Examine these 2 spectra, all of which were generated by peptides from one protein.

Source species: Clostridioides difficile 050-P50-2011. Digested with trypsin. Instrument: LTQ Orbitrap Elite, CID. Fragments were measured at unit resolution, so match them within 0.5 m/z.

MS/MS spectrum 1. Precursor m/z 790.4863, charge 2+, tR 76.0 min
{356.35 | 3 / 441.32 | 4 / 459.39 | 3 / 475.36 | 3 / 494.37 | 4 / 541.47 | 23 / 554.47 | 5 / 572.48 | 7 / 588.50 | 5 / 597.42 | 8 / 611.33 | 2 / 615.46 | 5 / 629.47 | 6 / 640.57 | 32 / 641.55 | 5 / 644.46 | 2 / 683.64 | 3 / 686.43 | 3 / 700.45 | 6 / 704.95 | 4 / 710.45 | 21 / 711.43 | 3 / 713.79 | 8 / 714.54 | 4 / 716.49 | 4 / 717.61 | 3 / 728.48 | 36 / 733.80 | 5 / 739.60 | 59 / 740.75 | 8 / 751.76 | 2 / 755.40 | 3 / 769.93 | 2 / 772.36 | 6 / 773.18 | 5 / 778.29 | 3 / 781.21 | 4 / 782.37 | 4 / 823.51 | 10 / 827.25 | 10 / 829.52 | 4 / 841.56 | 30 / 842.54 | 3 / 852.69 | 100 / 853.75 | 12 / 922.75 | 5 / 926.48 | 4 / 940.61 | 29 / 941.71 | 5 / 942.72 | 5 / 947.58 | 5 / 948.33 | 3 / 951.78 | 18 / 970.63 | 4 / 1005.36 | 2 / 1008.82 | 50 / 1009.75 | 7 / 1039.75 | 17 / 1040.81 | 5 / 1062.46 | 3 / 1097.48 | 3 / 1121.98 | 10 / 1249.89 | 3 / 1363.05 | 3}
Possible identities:
1) LSEELGVIVVPIIAK (confidence 0.99)
Peak identities: 441.32 = b4-H2O, 459.39 = b4, 541.47 = y5, 554.47 = b5-H2O, 572.48 = b5, 611.33 = b6-H2O, 629.47 = b6, 640.57 = y6, 641.55 = y6 13C, 700.45 = a7, 710.45 = b7-H2O, 711.43 = b7-H2O 13C, 728.48 = b7, 739.60 = y7, 740.75 = y7 13C, 823.51 = b8-H2O, 841.56 = b8, 842.54 = b8 13C, 852.69 = y8, 853.75 = y8 13C, 940.61 = b9, 941.71 = b9 13C, 951.78 = y9, 1008.82 = y10, 1009.75 = y10 13C, 1039.75 = b10, 1040.81 = b10 13C, 1121.98 = y11, 1249.89 = b12

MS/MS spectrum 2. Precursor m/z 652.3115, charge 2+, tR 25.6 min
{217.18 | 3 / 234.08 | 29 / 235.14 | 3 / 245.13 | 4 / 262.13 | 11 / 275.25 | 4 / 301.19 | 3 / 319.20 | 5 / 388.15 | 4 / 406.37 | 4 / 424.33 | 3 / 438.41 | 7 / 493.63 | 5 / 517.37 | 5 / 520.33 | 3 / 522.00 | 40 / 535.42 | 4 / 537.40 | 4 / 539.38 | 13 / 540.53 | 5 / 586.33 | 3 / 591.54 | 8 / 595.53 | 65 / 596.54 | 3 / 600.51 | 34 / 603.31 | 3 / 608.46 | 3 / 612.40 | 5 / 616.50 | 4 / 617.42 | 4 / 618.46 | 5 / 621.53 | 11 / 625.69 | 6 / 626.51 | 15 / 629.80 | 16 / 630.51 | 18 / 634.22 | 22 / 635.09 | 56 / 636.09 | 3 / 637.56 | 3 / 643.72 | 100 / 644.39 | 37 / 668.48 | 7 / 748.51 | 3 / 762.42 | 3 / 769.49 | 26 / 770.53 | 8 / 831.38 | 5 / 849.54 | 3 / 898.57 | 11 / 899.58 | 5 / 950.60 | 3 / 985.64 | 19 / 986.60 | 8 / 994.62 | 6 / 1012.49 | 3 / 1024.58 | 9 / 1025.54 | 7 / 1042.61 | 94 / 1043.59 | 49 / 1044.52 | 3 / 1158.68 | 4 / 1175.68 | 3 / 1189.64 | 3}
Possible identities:
1) NFGSETETYKK (confidence 0.99)
Peak identities: 234.08 = a2, 245.13 = b2-NH3, 262.13 = b2, 275.25 = y2, 301.19 = b3-H2O, 319.20 = b3, 406.37 = b4, 438.41 = y3, 517.37 = b5-H2O, 522.00 = y9++, 535.42 = b5, 539.38 = y4, 540.53 = y4 13C, 595.53 = y10++, 618.46 = b6-H2O, 643.72 = precursor-H2O++, 668.48 = y5, 769.49 = y6, 770.53 = y6 13C, 898.57 = y7, 899.58 = y7 13C, 985.64 = y8, 986.60 = y8 13C, 1012.49 = b9-NH3, 1024.58 = y9-H2O, 1042.61 = y9, 1043.59 = y9 13C, 1189.64 = y10

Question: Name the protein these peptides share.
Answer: Ferrous iron transport protein B (feoB2, Q180B7).

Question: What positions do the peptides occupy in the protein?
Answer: LSEELGVIVVPIIAK (128-142), NFGSETETYKK (167-177).

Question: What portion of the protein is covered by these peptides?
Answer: 26 of 648 residues (4%).